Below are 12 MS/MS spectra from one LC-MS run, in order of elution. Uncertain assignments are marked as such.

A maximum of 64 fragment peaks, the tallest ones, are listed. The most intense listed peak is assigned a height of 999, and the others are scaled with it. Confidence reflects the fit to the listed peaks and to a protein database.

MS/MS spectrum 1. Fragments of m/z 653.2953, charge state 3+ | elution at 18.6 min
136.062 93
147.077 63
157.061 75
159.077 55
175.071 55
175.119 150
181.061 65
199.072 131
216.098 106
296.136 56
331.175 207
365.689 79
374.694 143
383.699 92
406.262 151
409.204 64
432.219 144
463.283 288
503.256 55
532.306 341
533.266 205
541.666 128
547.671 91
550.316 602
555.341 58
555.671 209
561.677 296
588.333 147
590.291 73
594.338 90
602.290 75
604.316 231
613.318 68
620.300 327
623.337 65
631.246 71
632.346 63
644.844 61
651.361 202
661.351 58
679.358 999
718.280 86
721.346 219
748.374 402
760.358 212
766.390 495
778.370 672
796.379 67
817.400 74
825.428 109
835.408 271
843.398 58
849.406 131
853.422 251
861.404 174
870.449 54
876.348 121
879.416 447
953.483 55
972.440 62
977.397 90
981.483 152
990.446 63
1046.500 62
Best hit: [+304.2071]-TGSESSQTGTSTTSS[+79.9663]R
Conf.: 65%
Next best: [+304.2071]-TGSESSQTGTSTTS[+79.9663]SR (35%)
The site of the modification is ambiguous.
Peak labels for the leading candidate: 147.077 internal SS-CO | 157.061 internal SS-H2O | 159.077 internal TG | 175.071 internal SS | 175.119 y1 | 216.098 internal SQ | 331.175 y3-H3PO4 | 406.262 b1 | 432.219 y4-H3PO4 | 463.283 b2 | 532.306 b3-H2O | 533.266 y5-H3PO4 | 550.316 b3 | 620.300 y6-H3PO4 | 631.246 y5 | 651.361 a4 | 661.351 b4-H2O | 679.358 b4 | 718.280 y6 | 721.346 y7-H3PO4 | 748.374 b5-H2O | 766.390 b5 | 778.370 y8-H3PO4 | 825.428 a6 | 835.408 b6-H2O | 853.422 b6 | 876.348 y8 | 879.416 y9-H3PO4 | 953.483 a7 | 977.397 y9 | 981.483 b7

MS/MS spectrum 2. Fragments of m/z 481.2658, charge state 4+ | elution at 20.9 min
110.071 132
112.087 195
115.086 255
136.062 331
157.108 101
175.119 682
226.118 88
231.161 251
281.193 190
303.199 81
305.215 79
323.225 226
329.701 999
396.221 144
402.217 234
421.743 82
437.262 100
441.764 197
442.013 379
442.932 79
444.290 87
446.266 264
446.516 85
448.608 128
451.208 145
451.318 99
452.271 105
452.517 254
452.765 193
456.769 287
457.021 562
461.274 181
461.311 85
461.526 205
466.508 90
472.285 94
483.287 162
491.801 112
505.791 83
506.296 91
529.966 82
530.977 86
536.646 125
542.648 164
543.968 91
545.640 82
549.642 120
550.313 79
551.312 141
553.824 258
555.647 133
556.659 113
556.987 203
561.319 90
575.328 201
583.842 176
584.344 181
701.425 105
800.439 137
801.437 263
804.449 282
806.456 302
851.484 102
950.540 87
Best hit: [+304.2071]-RQS[+79.9663]PSPSTRPIRR
Conf.: 90%
Next best: nothing close
Peak labels: 112.087 R-NH3 immonium | 157.108 y1-H2O | 175.119 y1 | 231.161 b1^2+ | 305.215 tag ion | 329.701 b3-H3PO4^2+ | 421.743 b5-H3PO4^2+ | 456.769 p-H3PO4^4+ | 457.021 p-H3PO4^4+ iso1 | 461.311 b1 | 483.287 y8-NH3^2+ | 491.801 y8^2+ | 575.328 y10-NH3^2+ | 583.842 y10^2+ | 584.344 y10^2+ iso1

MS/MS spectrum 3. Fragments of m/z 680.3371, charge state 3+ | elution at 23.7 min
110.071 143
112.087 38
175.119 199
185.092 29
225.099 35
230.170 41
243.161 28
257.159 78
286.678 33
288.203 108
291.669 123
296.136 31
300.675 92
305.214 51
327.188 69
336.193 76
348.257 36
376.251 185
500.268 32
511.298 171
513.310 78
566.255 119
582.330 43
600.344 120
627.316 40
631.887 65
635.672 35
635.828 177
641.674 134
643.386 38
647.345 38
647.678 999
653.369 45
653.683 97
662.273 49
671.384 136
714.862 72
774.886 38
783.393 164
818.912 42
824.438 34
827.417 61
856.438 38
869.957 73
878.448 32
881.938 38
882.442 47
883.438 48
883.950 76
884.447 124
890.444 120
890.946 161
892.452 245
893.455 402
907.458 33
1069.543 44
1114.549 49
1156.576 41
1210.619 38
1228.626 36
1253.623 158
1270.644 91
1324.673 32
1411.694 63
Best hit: [+304.2071]-AHSAPSSGTSSRPGS[+79.9663]IR
Conf.: 85%
Next best: [+304.2071]-AHSAPSSGTSS[+79.9663]RPGSIR (5%)
The site of the modification is ambiguous.
Peak labels for the leading candidate: 110.071 H immonium | 112.087 R-NH3 immonium | 175.119 y1 | 185.092 internal PS | 225.099 internal HS | 257.159 b2^2+ | 288.203 y2 | 291.669 b3-H2O^2+ | 296.136 y5-H2O^2+ | 300.675 b3^2+ | 305.214 tag ion | 327.188 b4-H2O^2+ | 336.193 b4^2+ | 348.257 a1 | 376.251 b1 | 500.268 b8^2+ | 511.298 y5-H3PO4 | 513.310 b2 | 582.330 b3-H2O | 600.344 b3 | 635.828 y13-H3PO4^2+ | 643.386 a4 | 647.678 p-H3PO4^3+ | 653.369 b4-H2O | 671.384 b4 | 714.862 y15-H3PO4^2+ | 783.393 y16-H3PO4^2+ | 827.417 b15-H3PO4^2+ | 1270.644 y13-H3PO4

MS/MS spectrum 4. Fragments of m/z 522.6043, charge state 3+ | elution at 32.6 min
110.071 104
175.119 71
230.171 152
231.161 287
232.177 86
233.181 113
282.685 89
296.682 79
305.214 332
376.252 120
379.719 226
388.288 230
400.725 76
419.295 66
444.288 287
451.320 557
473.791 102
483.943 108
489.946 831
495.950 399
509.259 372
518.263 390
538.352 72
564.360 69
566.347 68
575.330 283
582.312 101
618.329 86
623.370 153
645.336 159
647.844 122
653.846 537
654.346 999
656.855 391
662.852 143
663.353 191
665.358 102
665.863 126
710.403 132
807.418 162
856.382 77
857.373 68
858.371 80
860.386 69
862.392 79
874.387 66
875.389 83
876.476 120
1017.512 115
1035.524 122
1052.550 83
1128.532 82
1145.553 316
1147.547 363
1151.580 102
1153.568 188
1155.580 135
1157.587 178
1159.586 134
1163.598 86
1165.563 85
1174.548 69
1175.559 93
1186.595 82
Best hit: [+304.2071]-RMPS[+79.9663]SGDK[+304.2071]
Conf.: 99%
Next best: nothing close
Peak labels: 231.161 b1^2+ | 296.682 b2^2+ | 305.214 tag ion | 379.719 b4-H3PO4^2+ | 451.320 y1 | 489.946 p-H3PO4^3+ | 509.259 b7-H3PO4^2+ | 564.360 a2 | 566.347 y2 | 575.330 b2-NH3 | 623.370 y3 | 710.403 y4 | 876.476 y6-H3PO4 | 1017.512 b7-H3PO4

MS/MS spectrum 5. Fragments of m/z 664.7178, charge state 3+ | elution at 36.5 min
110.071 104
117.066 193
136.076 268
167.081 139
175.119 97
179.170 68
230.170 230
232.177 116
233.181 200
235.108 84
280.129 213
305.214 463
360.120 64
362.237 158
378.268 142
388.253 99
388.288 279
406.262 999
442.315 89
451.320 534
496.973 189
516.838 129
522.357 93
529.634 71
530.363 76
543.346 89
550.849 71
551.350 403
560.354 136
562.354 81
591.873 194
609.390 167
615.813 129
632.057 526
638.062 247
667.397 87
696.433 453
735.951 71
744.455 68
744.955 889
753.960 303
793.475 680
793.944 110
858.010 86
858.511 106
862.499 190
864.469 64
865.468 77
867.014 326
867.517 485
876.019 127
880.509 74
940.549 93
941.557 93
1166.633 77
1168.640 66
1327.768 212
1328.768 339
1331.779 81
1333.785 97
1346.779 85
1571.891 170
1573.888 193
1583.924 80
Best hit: [+304.2071]-TPPK[+304.2071]S[+79.9663]PSSAK[+304.2071]
Conf.: 99%
Next best: nothing close
Peak labels: 305.214 tag ion | 378.268 a1 | 406.262 b1 | 451.320 y1 | 516.838 b4^2+ | 522.357 y2 | 529.634 y9^3+ | 530.363 internal PK[+304.2071] | 551.350 b5-H3PO4^2+ | 609.390 y3 | 632.057 p-H3PO4^3+ | 744.955 y9-H3PO4^2+ | 793.475 y5 | 793.944 y9^2+ | 862.499 y6-H3PO4

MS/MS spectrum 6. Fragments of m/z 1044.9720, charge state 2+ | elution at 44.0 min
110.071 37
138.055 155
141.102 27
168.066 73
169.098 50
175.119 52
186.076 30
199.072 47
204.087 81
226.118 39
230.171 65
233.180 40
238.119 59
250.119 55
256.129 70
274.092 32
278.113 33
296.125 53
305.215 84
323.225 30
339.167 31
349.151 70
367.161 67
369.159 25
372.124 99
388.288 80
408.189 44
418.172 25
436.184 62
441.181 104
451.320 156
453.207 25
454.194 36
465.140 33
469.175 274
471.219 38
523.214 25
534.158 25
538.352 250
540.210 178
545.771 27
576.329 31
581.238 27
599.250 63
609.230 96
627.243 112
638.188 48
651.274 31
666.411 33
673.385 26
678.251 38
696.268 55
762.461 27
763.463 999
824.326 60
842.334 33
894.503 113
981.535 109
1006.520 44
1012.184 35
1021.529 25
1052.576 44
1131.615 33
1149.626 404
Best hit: [+42.0106]-MES[+79.9663]PASSQPASMPQSK[+304.2071]
Conf.: 99%
Next best: nothing close
Peak labels: 141.102 internal PA-CO | 169.098 internal PA | 226.118 internal QP | 238.119 internal PAS-H2O | 256.129 internal PAS | 305.215 tag ion | 372.124 b3-H3PO4 | 451.320 y1 | 465.140 internal ES[+79.9663]PA | 469.175 b4-H3PO4 | 471.219 internal PASSQ | 538.352 y2 | 540.210 b5-H3PO4 | 627.243 b6-H3PO4 | 638.188 b5 | 666.411 y3 | 763.463 y4 | 842.334 b8-H3PO4 | 894.503 y5 | 981.535 y6 | 1052.576 y7 | 1131.615 y8-H2O | 1149.626 y8

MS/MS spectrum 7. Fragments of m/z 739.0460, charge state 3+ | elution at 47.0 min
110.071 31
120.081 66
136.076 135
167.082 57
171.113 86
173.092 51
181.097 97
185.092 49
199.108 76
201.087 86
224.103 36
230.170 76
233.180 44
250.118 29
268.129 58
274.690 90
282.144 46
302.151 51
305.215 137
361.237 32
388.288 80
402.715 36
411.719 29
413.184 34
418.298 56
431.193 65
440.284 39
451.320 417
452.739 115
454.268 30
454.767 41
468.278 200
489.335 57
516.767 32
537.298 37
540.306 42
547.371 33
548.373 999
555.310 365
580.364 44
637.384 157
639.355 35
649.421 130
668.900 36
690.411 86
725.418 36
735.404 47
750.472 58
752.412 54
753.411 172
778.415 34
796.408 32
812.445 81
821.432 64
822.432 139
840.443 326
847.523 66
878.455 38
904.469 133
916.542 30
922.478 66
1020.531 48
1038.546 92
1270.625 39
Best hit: [+304.2071]-YSPTSPTYS[+79.9663]PTTPK[+304.2071]
Conf.: 99%
Next best: nothing close
Peak labels: 136.076 Y immonium | 167.082 internal SP-H2O | 171.113 internal PT-CO | 181.097 internal PT-H2O | 185.092 internal SP | 199.108 internal PT | 274.690 y2^2+ | 305.215 tag ion | 440.284 a1 | 451.320 y1 | 468.278 b1 | 537.298 b2-H2O | 540.306 y7-H3PO4^2+ | 548.373 y2 | 555.310 b2 | 639.355 y9-H3PO4^2+ | 649.421 y3 | 725.418 a4 | 735.404 b4-H2O | 750.472 y4 | 753.411 b4 | 812.445 a5 | 822.432 b5-H2O | 840.443 b5 | 847.523 y5 | 916.542 y6-H3PO4 | 1020.531 b7-H2O | 1038.546 b7 | 1270.625 b9-H3PO4

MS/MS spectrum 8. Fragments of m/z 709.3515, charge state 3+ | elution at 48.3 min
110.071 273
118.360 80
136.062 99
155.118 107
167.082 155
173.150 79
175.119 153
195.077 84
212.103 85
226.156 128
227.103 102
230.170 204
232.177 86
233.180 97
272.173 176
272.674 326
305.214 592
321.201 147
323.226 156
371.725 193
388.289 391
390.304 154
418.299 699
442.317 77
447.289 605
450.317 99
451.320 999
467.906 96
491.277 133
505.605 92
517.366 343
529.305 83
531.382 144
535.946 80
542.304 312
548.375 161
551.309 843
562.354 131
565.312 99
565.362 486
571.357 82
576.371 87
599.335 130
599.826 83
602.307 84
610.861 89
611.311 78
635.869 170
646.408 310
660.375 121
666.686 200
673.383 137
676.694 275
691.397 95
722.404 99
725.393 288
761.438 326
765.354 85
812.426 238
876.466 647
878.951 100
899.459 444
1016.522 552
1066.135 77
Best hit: [+304.2071]-IVEDDAS[+79.9663]ISSC[+57.0215]NK[+304.2071]
Conf.: 99%
Next best: nothing close
Peak labels: 305.214 tag ion | 390.304 a1 | 418.299 b1 | 451.320 y1 | 517.366 b2 | 565.362 y2 | 646.408 b3 | 676.694 p-H3PO4^3+ | 725.393 y3 | 761.438 b4 | 812.426 y4 | 876.466 b5 | 899.459 y5 | 1016.522 b7-H3PO4

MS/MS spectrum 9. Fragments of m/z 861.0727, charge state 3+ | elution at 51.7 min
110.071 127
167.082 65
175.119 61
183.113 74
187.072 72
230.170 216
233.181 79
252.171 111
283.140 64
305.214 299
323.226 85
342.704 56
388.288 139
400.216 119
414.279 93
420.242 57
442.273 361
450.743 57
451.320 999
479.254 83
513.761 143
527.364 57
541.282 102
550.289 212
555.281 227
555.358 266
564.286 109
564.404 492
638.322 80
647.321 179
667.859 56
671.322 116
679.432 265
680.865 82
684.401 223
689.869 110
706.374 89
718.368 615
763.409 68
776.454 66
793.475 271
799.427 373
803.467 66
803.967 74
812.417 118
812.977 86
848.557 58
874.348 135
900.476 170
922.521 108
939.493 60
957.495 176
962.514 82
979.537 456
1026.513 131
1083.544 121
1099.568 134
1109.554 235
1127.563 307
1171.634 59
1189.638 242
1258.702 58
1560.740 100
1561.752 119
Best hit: [+304.2071]-HIEDTGS[+79.9663]TPS[+79.9663]IGENDLK[+304.2071]
Conf.: 90%
Next best: [+304.2071]-HIEDTGST[+79.9663]PS[+79.9663]IGENDLK[+304.2071] (10%)
The site of the modification is ambiguous.
Peak labels for the leading candidate: 110.071 H immonium | 187.072 internal GE | 305.214 tag ion | 342.704 b3^2+ | 400.216 b4^2+ | 414.279 a1 | 442.273 b1 | 450.743 b5^2+ | 451.320 y1 | 479.254 b6^2+ | 513.761 b7-H3PO4^2+ | 527.364 a2 | 555.358 b2 | 564.286 b8-H3PO4^2+ | 564.404 y2 | 679.432 y3 | 684.401 b3 | 776.454 y4-NH3 | 793.475 y4 | 799.427 b4 | 900.476 b5 | 922.521 y5 | 939.493 b6-H2O | 957.495 b6 | 962.514 y6-NH3 | 979.537 y6 | 1026.513 b7-H3PO4 | 1127.563 b8-H3PO4 | 1258.702 y9-H3PO4

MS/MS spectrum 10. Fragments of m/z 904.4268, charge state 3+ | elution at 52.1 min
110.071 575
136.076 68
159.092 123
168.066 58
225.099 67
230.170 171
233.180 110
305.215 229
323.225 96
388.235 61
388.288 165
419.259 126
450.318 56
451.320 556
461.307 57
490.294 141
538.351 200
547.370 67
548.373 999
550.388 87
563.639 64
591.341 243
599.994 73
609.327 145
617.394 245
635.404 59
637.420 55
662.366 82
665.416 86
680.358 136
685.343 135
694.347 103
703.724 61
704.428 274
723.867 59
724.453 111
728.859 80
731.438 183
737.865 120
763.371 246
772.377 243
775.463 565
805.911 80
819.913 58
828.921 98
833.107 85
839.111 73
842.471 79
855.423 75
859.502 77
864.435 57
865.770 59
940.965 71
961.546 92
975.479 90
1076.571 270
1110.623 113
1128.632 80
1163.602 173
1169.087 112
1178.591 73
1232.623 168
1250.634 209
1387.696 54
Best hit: [+304.2071]-NATLAWDSSHSS[+79.9663]IQNS[+79.9663]PK[+304.2071]
Conf.: 70%
Next best: [+304.2071]-NATLAWDSSHS[+79.9663]SIQNS[+79.9663]PK[+304.2071] (25%)
The site of the modification is ambiguous.
Peak labels for the leading candidate: 110.071 H immonium | 159.092 W immonium | 225.099 internal SH | 305.215 tag ion | 419.259 b1 | 451.320 y1 | 490.294 b2 | 548.373 y2 | 591.341 b3 | 617.394 y3-H3PO4 | 685.343 b10-H2O^2+ | 694.347 b10^2+ | 704.428 b4 | 728.859 b11-H2O^2+ | 731.438 y4-H3PO4 | 737.865 b11^2+ | 772.377 b12-H3PO4^2+ | 775.463 b5 | 828.921 b13-H3PO4^2+ | 859.502 y5-H3PO4 | 961.546 b6 | 1076.571 b7 | 1163.602 b8 | 1232.623 b9-H2O | 1250.634 b9 | 1387.696 b10

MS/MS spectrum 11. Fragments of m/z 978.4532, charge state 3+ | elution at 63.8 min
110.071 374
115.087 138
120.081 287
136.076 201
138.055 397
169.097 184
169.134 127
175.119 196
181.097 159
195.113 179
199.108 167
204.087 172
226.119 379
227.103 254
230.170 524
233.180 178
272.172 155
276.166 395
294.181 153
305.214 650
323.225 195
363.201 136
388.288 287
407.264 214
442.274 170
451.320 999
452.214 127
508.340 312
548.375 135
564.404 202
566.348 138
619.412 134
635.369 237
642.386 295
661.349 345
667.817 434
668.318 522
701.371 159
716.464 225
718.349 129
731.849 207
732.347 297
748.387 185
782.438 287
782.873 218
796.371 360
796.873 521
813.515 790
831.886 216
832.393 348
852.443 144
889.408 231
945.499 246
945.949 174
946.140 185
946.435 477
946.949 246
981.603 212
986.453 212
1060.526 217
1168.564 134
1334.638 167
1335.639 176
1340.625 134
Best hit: [+304.2071]-GRAEGEWEDQEALDYFS[+79.9663]DK[+304.2071]
Conf.: 99%
Next best: nothing close
Peak labels: 120.081 F immonium | 136.076 Y immonium | 305.214 tag ion | 451.320 y1 | 566.348 y2 | 635.369 y3-H3PO4 | 667.817 b9^2+ | 668.318 b9^2+ iso1 | 731.849 b10^2+ | 732.347 b10^2+ iso1 | 782.438 y4-H3PO4 | 796.371 b11^2+ | 796.873 b11^2+ iso1 | 831.886 b12^2+ | 832.393 b12^2+ iso1 | 945.499 y5-H3PO4 | 945.949 b14^2+ | 1060.526 y6-H3PO4 | 1334.638 b9 | 1335.639 b9 iso1

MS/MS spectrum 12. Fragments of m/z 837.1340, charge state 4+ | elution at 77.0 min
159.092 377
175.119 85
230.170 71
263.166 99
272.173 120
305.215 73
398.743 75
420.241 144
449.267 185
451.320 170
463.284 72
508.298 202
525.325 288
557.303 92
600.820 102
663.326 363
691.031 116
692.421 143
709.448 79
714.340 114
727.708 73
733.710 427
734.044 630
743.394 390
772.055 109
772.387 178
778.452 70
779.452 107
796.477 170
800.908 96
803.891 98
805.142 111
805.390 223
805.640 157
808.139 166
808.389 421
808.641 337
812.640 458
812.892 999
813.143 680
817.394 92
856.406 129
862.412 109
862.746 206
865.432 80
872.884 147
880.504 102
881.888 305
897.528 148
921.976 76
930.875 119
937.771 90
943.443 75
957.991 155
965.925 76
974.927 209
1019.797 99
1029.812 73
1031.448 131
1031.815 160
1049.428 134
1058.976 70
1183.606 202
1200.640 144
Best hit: [+304.2071]-DQDS[+79.9663]SDDERALEDWVSSETSALPRPR
Conf.: 65%
Next best: [+304.2071]-DQDSS[+79.9663]DDERALEDWVSSETSALPRPR (35%)
The site of the modification is ambiguous.
Peak labels for the leading candidate: 159.092 W immonium | 175.119 y1 | 263.166 y4^2+ | 272.173 y2 | 305.215 tag ion | 398.743 y7^2+ | 420.241 b1 | 449.267 y8^2+ | 508.298 y4-NH3 | 525.325 y4 | 557.303 y10^2+ | 600.820 y11^2+ | 663.326 b3 | 692.421 y6-NH3 | 709.448 y6 | 733.710 y19^3+ | 734.044 y19^3+ iso1 | 743.394 y13^2+ | 772.055 y20^3+ | 772.387 y20^3+ iso1 | 779.452 y7-NH3 | 796.477 y7 | 800.908 y14^2+ | 812.640 p-H3PO4^4+ | 812.892 p-H3PO4^4+ iso1 | 813.143 p-H3PO4^4+ iso2 | 865.432 y15^2+ | 880.504 y8-NH3 | 881.888 b13-H3PO4^2+ | 897.528 y8 | 921.976 y16^2+ | 930.875 b13^2+ | 974.927 b14-H3PO4^2+ | 1049.428 b7-H3PO4 | 1183.606 y11-NH3 | 1200.640 y11

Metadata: Sample source (organism): Homo sapiens. Sample conditions: strain: HEC-50B; material: cells; time: 12 days culture; extract: phosphopeptides (Fe-NTA enrichment); mixed conditions: wild type and MAPK14 knockout, 2D monolayer and 3D spheroid; fraction: 4. Proteins were subjected to digestion with trypsin. Spectra from Orbitrap Exploris 480, fragmentation method HCD.